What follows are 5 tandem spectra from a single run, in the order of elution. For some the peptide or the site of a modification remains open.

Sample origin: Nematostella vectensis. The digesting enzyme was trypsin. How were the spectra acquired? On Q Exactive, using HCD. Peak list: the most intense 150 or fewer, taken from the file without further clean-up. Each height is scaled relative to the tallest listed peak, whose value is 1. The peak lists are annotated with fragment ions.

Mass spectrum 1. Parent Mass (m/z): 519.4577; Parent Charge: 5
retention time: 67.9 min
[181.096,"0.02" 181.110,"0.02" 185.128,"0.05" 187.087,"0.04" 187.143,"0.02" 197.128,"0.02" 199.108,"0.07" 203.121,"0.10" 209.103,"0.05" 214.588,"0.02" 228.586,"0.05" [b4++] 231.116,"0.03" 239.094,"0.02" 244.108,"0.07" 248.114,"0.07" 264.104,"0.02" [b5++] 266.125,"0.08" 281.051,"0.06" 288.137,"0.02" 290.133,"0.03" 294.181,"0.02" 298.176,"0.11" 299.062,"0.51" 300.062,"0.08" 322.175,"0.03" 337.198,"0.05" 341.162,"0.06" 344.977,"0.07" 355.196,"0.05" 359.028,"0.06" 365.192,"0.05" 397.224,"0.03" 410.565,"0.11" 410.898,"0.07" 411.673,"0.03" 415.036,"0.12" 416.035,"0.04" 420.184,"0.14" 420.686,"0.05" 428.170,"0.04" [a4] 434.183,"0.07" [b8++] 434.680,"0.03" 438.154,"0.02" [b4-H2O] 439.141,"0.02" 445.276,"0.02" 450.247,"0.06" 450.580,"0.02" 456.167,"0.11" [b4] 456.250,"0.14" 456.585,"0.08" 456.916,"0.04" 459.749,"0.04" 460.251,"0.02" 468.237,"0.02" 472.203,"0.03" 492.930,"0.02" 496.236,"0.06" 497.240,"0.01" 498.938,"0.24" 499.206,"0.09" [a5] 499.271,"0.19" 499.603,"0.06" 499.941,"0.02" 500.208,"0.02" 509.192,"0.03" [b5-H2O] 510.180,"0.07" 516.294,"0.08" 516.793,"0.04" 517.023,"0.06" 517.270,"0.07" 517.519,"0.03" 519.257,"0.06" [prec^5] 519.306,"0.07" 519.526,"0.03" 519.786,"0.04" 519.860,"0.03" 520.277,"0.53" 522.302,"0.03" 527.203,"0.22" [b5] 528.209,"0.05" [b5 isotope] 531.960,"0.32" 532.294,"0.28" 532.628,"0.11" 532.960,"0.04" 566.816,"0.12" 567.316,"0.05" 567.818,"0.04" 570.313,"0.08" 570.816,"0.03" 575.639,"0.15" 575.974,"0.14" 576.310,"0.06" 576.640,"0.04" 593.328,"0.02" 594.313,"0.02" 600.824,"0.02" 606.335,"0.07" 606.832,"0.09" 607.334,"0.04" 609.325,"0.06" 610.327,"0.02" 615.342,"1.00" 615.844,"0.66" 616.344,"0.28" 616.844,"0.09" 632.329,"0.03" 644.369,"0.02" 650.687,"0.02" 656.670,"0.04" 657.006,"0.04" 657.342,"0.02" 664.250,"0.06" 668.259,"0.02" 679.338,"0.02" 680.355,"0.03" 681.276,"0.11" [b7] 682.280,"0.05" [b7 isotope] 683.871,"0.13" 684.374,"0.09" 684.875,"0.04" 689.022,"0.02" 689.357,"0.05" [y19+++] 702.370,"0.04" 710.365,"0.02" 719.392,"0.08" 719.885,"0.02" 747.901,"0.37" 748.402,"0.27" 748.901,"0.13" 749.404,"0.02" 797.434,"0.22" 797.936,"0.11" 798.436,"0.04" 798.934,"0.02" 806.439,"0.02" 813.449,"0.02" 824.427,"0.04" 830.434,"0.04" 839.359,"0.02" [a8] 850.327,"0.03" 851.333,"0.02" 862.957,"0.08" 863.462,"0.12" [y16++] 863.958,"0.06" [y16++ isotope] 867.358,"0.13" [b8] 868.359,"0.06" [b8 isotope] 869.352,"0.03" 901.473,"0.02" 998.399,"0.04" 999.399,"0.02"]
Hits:
1. C[Carbamidomethyl]GTHAPGWM[Oxidation]EGSHPTVAEGIVVRK at M+1 [speculative]
2. C[Carbamidomethyl]GTHAPGWMEGSHP[Oxidation]TVAEGIVVRK at M+1 [speculative]
3. C[Carbamidomethyl]GTHAPGWMEGSH[Oxidation]PTVAEGIVVRK at M+1 [speculative]
Neutral mass: 2592.252 Da (M+1 peak)

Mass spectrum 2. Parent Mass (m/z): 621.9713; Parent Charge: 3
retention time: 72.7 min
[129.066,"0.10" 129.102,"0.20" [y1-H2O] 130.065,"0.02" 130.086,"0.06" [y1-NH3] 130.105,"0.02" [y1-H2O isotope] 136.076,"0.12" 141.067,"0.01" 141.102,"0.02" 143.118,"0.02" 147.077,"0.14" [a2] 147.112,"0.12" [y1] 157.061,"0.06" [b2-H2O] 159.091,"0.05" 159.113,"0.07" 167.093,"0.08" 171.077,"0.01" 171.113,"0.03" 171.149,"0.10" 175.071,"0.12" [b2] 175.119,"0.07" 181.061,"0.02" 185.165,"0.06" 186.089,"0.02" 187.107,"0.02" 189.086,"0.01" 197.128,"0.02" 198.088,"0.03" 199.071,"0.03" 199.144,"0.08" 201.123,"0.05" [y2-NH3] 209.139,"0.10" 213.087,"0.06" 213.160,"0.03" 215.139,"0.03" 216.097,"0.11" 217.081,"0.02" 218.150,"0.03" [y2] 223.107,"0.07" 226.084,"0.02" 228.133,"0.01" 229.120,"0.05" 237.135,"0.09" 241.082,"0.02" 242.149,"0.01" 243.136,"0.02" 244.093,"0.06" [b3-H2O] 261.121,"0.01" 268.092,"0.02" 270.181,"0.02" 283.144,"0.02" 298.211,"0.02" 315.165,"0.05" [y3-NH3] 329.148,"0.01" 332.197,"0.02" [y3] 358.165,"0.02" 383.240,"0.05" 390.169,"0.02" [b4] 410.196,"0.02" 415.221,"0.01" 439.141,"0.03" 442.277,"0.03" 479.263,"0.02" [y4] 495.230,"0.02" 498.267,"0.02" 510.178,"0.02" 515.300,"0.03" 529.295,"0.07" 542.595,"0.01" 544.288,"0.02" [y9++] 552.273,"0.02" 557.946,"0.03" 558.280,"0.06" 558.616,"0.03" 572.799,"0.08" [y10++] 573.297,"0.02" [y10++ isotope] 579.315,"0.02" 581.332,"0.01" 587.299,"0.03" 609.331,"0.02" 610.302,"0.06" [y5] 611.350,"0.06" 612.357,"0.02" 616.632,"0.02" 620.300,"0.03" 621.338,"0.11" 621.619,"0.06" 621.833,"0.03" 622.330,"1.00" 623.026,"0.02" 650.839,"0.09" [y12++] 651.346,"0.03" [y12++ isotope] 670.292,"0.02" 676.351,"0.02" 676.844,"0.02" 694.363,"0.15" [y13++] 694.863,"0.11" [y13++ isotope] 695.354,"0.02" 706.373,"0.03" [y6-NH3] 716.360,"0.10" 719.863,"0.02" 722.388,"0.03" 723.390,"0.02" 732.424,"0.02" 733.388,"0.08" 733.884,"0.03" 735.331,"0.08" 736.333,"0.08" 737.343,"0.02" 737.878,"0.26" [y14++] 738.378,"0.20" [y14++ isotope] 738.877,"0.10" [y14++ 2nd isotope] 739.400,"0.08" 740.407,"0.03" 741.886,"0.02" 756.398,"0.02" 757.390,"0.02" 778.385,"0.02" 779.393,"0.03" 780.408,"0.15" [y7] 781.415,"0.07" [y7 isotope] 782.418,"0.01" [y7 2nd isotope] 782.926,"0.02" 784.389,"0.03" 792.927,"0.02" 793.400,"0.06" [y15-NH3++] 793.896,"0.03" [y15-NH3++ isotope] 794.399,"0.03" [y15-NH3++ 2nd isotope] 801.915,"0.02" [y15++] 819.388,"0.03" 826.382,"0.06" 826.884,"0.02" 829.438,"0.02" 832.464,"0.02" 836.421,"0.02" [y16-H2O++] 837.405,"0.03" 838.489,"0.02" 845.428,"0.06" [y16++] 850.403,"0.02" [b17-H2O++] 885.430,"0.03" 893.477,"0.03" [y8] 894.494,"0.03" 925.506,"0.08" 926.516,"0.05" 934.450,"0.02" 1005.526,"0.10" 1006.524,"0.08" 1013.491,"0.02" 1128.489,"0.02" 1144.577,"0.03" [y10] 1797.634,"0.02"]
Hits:
1. SSSQSSGVGH[Carbamidomethyl]LGIMFNAK [good]
Calculated mass: 1862.8945 Da; Neutral mass: 1862.892 Da

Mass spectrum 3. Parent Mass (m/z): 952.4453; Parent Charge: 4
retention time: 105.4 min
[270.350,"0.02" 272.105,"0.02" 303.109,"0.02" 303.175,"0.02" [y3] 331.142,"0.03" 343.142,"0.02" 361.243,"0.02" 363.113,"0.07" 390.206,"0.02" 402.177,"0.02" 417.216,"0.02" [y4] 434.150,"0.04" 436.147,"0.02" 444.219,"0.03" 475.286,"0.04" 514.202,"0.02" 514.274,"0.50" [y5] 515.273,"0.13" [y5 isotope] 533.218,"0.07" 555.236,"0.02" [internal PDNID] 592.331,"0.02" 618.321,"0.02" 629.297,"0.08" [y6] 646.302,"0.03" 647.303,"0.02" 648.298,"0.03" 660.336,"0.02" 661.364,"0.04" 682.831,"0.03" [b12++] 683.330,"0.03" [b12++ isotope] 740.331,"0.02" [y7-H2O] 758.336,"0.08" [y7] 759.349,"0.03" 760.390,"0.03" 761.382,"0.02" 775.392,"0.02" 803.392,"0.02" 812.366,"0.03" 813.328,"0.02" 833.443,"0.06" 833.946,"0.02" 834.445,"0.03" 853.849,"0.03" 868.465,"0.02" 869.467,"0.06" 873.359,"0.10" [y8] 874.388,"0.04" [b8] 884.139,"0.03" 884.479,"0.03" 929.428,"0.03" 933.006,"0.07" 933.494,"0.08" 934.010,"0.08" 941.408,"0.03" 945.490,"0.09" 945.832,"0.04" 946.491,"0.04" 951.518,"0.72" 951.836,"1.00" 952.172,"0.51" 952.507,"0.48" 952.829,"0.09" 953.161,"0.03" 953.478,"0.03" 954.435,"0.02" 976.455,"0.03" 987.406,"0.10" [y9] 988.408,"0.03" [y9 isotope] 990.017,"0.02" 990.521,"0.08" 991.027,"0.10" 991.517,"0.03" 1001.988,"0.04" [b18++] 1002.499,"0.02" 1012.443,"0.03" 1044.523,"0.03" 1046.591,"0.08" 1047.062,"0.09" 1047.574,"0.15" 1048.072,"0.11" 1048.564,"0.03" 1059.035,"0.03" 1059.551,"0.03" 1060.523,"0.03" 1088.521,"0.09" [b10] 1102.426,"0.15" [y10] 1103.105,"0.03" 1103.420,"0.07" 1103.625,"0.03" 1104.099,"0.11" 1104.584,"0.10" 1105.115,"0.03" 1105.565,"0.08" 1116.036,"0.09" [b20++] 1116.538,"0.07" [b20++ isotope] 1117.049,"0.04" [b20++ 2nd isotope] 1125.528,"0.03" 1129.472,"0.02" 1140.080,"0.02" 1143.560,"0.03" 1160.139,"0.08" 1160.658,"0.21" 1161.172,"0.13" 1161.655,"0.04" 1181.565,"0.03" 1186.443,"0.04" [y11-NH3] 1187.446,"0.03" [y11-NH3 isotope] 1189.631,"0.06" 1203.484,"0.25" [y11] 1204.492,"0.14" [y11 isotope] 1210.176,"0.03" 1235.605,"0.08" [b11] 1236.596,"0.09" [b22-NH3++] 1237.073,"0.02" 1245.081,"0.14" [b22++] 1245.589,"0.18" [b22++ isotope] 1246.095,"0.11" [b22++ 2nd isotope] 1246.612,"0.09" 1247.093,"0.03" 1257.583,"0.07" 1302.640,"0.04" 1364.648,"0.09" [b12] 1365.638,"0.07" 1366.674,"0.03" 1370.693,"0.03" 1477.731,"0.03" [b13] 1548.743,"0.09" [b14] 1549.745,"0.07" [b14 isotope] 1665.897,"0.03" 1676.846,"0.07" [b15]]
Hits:
1. IRDMETGATLFEIAKPDNIDEEITDNDEDPNAGR at M+2 [firm]
Calculated mass: 3803.7432 Da; Neutral mass: 3805.752 Da (M+2 peak)

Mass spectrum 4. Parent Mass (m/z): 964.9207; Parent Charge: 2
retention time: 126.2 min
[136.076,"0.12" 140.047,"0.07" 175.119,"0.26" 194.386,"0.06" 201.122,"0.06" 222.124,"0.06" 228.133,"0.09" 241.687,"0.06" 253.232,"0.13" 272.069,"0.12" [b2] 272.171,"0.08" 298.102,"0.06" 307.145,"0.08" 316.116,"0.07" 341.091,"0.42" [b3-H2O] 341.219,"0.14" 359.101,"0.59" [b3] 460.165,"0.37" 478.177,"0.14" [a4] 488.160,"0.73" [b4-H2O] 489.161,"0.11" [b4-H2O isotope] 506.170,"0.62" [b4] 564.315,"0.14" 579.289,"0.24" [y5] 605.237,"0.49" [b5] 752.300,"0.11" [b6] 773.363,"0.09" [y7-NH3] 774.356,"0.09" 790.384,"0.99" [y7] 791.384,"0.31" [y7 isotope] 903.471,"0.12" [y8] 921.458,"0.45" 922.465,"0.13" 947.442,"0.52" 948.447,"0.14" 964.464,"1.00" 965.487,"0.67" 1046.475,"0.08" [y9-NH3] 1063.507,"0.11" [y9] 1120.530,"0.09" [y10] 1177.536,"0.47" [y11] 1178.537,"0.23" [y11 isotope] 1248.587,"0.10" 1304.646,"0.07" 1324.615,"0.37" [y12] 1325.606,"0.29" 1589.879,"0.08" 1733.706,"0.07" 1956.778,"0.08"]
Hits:
1. C[Carbamidomethyl]Q[Ammonia-loss]SFVFGGC[Carbamidomethyl]LPNGNNFK [fair]
Neutral mass: 1927.827 Da

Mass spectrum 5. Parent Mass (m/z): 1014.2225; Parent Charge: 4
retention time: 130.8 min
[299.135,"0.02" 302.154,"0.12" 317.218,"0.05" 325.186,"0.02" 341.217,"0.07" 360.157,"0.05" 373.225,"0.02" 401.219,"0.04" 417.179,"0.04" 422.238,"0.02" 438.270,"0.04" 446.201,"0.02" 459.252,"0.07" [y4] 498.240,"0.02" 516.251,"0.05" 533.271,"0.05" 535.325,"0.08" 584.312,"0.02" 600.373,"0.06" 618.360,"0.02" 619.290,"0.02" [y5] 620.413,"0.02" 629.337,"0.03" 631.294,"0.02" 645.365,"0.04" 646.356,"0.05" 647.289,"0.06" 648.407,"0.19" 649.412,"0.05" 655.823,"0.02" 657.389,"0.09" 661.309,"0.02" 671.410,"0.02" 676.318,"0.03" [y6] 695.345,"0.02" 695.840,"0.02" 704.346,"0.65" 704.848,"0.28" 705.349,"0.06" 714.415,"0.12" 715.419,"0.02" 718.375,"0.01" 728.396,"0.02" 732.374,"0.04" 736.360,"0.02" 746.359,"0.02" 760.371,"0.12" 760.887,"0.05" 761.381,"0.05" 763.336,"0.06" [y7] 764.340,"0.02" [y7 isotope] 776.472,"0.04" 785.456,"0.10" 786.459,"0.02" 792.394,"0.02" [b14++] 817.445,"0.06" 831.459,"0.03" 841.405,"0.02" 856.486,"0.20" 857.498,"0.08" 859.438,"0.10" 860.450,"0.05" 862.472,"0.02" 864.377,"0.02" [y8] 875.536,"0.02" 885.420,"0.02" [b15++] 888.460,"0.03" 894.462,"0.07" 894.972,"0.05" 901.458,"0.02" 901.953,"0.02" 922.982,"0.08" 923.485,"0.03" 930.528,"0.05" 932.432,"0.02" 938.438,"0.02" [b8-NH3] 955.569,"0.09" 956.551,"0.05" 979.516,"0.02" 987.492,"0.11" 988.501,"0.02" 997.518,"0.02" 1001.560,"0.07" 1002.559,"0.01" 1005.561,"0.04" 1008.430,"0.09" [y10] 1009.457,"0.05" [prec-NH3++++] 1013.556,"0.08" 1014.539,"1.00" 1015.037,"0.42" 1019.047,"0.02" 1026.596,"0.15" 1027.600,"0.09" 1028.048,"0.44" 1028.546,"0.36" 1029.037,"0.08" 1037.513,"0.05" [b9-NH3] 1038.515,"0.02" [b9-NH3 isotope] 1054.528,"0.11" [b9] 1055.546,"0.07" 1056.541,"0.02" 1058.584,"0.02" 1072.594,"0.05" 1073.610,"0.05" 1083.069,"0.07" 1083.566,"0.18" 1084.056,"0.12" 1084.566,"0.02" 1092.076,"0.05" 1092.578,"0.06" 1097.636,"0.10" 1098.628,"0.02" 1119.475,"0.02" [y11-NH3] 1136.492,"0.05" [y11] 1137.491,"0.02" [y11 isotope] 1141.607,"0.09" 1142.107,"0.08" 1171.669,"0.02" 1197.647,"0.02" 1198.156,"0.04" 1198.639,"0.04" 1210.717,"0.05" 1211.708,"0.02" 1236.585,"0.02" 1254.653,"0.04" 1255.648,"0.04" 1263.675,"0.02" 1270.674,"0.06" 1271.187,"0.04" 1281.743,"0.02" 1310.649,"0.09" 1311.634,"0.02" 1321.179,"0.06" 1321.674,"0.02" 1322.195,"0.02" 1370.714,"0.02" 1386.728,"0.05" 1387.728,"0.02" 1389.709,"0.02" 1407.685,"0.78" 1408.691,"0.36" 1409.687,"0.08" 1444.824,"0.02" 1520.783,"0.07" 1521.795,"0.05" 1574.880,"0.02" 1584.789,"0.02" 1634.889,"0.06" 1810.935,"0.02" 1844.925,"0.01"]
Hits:
1. QISQFHDVVPFDGLWIDMNEPSNFVQGSTSGC[Carbamidomethyl]PNTK at M+2 [tentative]
Neutral mass: 4052.861 Da (M+2 peak)